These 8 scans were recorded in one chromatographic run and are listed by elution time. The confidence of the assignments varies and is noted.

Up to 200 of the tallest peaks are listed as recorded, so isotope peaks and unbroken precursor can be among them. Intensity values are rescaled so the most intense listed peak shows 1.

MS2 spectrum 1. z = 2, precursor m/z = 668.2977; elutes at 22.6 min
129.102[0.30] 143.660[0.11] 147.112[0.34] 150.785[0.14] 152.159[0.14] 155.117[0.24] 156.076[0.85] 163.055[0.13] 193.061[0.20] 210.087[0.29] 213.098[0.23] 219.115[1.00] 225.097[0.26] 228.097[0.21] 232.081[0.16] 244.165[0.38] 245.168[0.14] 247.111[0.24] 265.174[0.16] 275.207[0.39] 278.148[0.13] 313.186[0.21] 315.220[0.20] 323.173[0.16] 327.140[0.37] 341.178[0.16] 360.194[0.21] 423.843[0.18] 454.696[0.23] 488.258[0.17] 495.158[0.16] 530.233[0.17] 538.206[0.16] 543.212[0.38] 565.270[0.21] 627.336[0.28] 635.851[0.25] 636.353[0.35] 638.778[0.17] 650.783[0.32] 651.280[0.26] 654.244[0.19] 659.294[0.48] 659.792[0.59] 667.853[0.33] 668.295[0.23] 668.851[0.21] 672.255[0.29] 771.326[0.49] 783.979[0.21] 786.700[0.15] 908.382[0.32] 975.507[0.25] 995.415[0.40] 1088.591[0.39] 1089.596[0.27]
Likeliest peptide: [Acetyl]-QGISHVESEGGGH, favoured
Annotation:
156.076  y1
210.087  b2-H2O
213.098  y2
225.097  internal SH
228.097  b2
313.186  a3
323.173  b3-H2O
327.140  y4
341.178  b3
454.696  y9^2+
543.212  y6
565.270  b5
654.244  y7-H2O
659.294  p-H2O^2+
659.792  p-H2O^2+ iso1
668.295  p^2+
672.255  y7
771.326  y8
908.382  y9
995.415  y10

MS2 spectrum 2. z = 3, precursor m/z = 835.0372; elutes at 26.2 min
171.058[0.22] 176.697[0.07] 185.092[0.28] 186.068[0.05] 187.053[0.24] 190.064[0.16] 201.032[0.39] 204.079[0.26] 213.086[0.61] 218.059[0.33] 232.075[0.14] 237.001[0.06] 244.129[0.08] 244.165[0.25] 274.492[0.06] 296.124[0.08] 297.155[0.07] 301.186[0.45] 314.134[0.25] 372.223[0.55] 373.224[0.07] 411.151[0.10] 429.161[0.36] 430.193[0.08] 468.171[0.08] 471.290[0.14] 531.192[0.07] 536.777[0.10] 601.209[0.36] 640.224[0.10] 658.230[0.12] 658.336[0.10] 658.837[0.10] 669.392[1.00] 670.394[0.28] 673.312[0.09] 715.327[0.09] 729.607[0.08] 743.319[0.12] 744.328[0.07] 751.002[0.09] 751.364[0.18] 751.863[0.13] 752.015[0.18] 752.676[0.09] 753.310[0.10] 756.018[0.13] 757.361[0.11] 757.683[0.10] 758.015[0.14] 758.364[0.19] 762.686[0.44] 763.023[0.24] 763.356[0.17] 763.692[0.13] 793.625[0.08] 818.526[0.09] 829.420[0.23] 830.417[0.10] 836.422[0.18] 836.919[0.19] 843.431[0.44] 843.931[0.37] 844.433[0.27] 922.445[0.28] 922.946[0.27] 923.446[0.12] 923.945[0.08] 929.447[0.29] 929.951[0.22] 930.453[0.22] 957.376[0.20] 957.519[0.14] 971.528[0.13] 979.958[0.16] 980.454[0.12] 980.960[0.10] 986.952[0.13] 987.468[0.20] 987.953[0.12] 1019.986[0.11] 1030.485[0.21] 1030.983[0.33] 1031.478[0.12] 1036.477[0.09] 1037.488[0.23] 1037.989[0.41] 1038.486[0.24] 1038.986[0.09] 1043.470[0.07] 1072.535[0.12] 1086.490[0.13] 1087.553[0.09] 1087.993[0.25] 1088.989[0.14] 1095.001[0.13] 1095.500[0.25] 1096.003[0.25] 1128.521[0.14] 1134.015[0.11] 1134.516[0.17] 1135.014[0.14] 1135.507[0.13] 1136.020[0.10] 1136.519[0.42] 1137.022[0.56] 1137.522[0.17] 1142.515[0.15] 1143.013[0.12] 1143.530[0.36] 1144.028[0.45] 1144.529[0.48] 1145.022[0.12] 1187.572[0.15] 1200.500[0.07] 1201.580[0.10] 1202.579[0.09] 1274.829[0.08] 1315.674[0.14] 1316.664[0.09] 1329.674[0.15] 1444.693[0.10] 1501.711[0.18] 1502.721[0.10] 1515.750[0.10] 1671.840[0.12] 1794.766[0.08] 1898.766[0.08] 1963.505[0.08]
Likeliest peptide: no reliable match

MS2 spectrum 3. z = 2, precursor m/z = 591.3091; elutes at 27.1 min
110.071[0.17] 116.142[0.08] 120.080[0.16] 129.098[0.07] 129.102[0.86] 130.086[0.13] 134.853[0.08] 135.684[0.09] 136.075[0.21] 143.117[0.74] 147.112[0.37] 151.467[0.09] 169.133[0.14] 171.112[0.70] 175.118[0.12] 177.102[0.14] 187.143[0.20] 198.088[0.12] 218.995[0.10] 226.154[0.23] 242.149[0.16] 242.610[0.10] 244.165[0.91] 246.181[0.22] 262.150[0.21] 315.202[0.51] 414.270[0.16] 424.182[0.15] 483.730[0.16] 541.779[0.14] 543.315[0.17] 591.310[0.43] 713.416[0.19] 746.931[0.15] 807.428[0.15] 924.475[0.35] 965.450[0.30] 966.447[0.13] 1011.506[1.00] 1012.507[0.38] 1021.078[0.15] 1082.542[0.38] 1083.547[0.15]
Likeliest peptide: VASN[Ammonia-loss]NGIEVAPK, outside chance; VASNN[Ammonia-loss]GIEVAPK, outside chance
Annotation for the leading candidate:
129.102  y1-H2O
130.086  y1-NH3
143.117  a2
147.112  y1
171.112  b2
226.154  y2-H2O
244.165  y2
315.202  y3
414.270  y4
541.779  y11^2+
543.315  y5
591.310  p^2+
713.416  y7
924.475  y9
1011.506  y10
1012.507  y10 iso1
1082.542  y11
1083.547  y11 iso1

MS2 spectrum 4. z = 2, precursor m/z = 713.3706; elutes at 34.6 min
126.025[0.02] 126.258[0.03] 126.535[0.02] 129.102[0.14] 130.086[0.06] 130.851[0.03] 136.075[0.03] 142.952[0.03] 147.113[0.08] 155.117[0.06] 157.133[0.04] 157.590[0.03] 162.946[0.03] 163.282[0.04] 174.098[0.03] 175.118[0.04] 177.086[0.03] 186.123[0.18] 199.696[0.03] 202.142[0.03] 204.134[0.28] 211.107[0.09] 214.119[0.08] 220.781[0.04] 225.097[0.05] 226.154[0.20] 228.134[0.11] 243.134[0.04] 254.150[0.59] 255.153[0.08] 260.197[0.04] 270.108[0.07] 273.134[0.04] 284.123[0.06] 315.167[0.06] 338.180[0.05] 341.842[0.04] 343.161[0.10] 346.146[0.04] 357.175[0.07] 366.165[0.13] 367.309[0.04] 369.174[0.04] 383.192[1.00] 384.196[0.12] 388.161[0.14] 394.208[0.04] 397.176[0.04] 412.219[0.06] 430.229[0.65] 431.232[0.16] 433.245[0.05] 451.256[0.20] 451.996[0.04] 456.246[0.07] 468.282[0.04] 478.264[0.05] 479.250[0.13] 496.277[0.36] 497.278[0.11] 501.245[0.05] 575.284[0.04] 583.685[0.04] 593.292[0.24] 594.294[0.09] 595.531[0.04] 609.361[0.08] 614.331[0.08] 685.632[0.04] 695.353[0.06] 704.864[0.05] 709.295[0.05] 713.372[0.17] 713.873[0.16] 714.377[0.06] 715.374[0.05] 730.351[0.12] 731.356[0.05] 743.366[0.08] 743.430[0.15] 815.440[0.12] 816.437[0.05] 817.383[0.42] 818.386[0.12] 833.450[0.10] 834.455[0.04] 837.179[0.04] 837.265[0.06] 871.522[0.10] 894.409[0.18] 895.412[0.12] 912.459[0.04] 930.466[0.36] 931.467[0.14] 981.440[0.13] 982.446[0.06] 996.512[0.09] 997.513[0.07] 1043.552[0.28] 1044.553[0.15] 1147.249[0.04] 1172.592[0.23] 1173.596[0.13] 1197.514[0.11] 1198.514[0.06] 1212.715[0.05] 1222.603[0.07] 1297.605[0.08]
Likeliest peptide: [Delta:H(2)C(2)]-INELISHYPEGK, probable
Modifications: an acetaldehyde adduct on the N-terminus; Theoretical neutral mass: 1424.7300 Da; Order not fixed by the main ion series: I1-N2, P9-E10
Annotation:
129.102  y1-H2O
130.086  y1-NH3
136.075  imm. Y
147.113  y1
186.123  y2-H2O
204.134  y2
225.097  internal SH
226.154  a2
243.134  internal EL
254.150  b2
255.153  b2 iso1
284.123  internal PEG
315.167  y3-H2O
338.180  internal ISH
357.175  internal NEL
366.165  b3-NH3
383.192  b3
384.196  b3 iso1
388.161  internal SHY
412.219  y4-H2O
430.229  y4
431.232  y4 iso1
468.282  a4
478.264  b4-H2O
479.250  b4-NH3
496.277  b4
497.278  b4 iso1
501.245  internal ISHY
575.284  y5-H2O
593.292  y5
594.294  y5 iso1
609.361  b5
704.864  p-NH3^2+
713.372  p^2+
713.873  p^2+ iso1
714.377  p^2+ iso2
730.351  y6
731.356  y6 iso1
815.440  b7-H2O
816.437  b7-H2O iso1
817.383  y7
818.386  y7 iso1
833.450  b7
834.455  b7 iso1
912.459  y8-H2O
930.466  y8
931.467  y8 iso1
996.512  b8
997.513  b8 iso1
1043.552  y9
1044.553  y9 iso1
1172.592  y10
1173.596  y10 iso1
1222.603  b10

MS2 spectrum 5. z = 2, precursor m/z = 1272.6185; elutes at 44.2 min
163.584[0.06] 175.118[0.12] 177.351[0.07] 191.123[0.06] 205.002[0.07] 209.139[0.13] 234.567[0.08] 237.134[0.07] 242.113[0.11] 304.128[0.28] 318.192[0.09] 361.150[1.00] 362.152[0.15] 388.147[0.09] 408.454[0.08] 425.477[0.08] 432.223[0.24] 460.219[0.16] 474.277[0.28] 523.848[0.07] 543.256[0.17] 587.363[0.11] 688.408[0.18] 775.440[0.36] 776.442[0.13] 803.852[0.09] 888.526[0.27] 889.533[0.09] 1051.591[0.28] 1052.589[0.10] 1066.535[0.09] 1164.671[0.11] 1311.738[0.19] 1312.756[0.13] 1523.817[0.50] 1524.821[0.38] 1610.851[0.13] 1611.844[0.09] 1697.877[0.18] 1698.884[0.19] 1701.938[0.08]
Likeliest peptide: [Delta:H(2)C(2)]-GGYGVTGNDSSPDFLYLSTIGNKR, probable
Modifications: an acetaldehyde adduct on the N-terminus; Theoretical neutral mass: 2543.2292 Da; Order not fixed by the main ion series: G1-Y3, T6-D9, P12-D13, G21-K23
Annotation:
175.118  y1
304.128  b3
361.150  b4
362.152  b4 iso1
388.147  internal TGND
432.223  a5
460.219  b5
474.277  y4
543.256  b6-H2O
587.363  y5
688.408  y6
775.440  y7
776.442  y7 iso1
888.526  y8
889.533  y8 iso1
1051.591  y9
1052.589  y9 iso1
1164.671  y10
1311.738  y11
1523.817  y13
1524.821  y13 iso1
1610.851  y14
1611.844  y14 iso1
1697.877  y15
1698.884  y15 iso1

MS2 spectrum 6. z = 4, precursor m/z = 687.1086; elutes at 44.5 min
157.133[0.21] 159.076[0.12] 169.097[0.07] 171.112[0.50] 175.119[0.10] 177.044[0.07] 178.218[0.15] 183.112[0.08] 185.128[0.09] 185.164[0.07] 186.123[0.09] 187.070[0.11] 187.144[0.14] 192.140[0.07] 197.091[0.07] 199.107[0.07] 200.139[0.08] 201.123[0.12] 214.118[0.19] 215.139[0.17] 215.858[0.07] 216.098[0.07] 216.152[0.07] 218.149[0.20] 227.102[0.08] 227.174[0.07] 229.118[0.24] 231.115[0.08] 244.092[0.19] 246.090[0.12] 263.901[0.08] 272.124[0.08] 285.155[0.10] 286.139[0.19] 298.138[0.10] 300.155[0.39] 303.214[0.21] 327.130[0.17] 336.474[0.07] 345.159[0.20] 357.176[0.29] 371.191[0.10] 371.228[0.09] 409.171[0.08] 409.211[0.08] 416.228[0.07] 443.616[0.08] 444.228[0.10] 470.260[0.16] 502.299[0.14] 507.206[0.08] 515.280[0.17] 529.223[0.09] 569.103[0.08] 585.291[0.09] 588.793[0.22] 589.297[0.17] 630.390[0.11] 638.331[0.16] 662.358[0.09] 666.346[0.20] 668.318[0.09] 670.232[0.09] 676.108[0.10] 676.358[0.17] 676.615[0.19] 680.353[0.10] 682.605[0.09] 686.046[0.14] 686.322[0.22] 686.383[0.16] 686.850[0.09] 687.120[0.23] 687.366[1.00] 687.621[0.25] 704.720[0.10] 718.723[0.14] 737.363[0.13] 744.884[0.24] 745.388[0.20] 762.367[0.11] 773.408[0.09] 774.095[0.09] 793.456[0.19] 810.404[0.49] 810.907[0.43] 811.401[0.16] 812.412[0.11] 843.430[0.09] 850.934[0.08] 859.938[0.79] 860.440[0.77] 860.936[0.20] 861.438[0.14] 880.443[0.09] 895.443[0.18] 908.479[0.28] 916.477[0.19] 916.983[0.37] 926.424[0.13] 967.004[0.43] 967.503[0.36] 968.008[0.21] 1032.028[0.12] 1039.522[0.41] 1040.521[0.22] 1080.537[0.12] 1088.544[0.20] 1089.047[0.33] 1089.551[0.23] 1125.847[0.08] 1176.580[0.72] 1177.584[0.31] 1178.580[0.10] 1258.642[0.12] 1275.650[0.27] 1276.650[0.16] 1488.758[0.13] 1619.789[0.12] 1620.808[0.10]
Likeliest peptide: VAIDAVNETIVMNVVHMDYKGQVAK at M+1, secure
Modifications: none; Theoretical neutral mass: 2743.4037 Da; Order not fixed by the main ion series: V1-A2, I3-A5, N7-E8, N13-V14, G21-V23, A24-K25
Annotation:
157.133  internal AI-CO
159.076  internal DA-CO
171.112  b2
185.128  internal AI
186.123  internal KG
187.070  internal DA
187.144  internal TI-CO
200.139  y2-H2O
201.123  y2-NH3
214.118  internal VN
215.139  internal TI
216.098  internal NE-CO
218.149  y2
229.118  internal ID
231.115  internal VM
244.092  internal NE
246.090  internal MN
285.155  internal AVN
286.139  internal DAV
300.155  internal AID
345.159  internal VMN
371.191  internal AIDA
444.228  internal VMNV
470.260  b5
502.299  y5
588.793  y10^2+
589.297  y10^2+ iso1
630.390  y6
638.331  y11^2+
666.346  b7-NH3
682.605  p-NH3^4+
744.884  y13^2+
745.388  y13^2+ iso1
793.456  y7
810.404  y14^2+
810.907  y14^2+ iso1
850.934  y15-H2O^2+
859.938  y15^2+
860.440  y15^2+ iso1
860.936  y15^2+ iso2
861.438  y15^2+ iso3
895.443  b9-H2O
908.479  y8
916.477  y16^2+
916.983  y16^2+ iso1
967.004  y17^2+
967.503  y17^2+ iso1
968.008  y17^2+ iso2
1039.522  y9
1040.521  y9 iso1
1088.544  y19^2+
1089.047  y19^2+ iso1
1089.551  y19^2+ iso2
1176.580  y10
1177.584  y10 iso1
1178.580  y10 iso2
1275.650  y11
1276.650  y11 iso1
1488.758  y13
1619.789  y14

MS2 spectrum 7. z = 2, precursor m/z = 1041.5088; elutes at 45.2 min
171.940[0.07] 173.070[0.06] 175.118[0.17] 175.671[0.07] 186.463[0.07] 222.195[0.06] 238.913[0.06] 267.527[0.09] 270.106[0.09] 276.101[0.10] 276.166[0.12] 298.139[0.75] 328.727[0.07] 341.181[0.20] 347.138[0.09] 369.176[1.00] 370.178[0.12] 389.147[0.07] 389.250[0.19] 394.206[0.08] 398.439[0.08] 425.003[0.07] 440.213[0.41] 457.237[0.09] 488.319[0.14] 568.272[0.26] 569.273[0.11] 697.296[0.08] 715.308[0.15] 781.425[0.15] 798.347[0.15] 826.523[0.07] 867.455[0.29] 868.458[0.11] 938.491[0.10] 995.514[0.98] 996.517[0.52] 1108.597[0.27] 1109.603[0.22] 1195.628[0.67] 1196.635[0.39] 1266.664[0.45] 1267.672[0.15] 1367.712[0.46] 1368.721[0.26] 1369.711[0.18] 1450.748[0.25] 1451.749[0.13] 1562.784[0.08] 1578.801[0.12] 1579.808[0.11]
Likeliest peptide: [Delta:H(2)C(2)]-VGDAAQM[Oxidation]TASLGASYEVLTR, probable
Modifications: an acetaldehyde adduct on the N-terminus and oxidation on M7; Theoretical neutral mass: 2081.0099 Da; Order not fixed by the main ion series: V1-D3, S14-E16
Annotation:
175.118  y1
276.101  internal QM[Oxidation]
276.166  y2
298.139  b3
341.181  a4
347.138  internal AQM[Oxidation]
369.176  b4
370.178  b4 iso1
389.250  y3
440.213  b5
488.319  y4
568.272  b6
569.273  b6 iso1
697.296  b7-H2O
715.308  b7
798.347  b8-H2O
867.455  y7
868.458  y7 iso1
938.491  y8
995.514  y9
996.517  y9 iso1
1108.597  y10
1109.603  y10 iso1
1195.628  y11
1196.635  y11 iso1
1266.664  y12
1267.672  y12 iso1
1367.712  y13
1368.721  y13 iso1
1450.748  y14-CH4SO
1451.749  y14-CH4SO iso1
1578.801  y15-CH4SO
1579.808  y15-CH4SO iso1

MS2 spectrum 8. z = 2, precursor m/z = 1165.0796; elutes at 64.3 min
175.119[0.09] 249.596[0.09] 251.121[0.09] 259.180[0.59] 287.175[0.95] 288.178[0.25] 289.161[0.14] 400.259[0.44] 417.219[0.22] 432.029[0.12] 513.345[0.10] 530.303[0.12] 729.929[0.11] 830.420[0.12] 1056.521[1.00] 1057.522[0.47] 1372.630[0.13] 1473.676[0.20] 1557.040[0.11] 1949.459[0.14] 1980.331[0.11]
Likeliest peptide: [Delta:H(2)C(2)]-FLILQNTTNSDPENWLQNR, probable
Modifications: an acetaldehyde adduct on the N-terminus; Theoretical neutral mass: 2328.1499 Da; Order not fixed by the main ion series: F1-L2, Q5-T7, N9-D11, P12-E13, N14-W15
Annotation:
175.119  y1
259.180  a2
287.175  b2
288.178  b2 iso1
289.161  y2
400.259  b3
417.219  y3
513.345  b4
530.303  y4
830.420  y6
1056.521  y8
1057.522  y8 iso1
1372.630  y11
1473.676  y12

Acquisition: Derived from Flavobacterium johnsoniae UW101. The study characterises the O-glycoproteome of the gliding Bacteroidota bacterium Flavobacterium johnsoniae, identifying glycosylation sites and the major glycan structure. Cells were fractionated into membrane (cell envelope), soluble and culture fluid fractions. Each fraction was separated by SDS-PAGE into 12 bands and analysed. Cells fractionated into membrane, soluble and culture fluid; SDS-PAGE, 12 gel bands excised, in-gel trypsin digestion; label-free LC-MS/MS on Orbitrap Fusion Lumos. The sample: strain: UW101; extract: SDS-PAGE gel bands, trypsin digest. The digesting enzyme was trypsin. The experiment used Orbitrap Fusion Lumos as its mass spectrometer.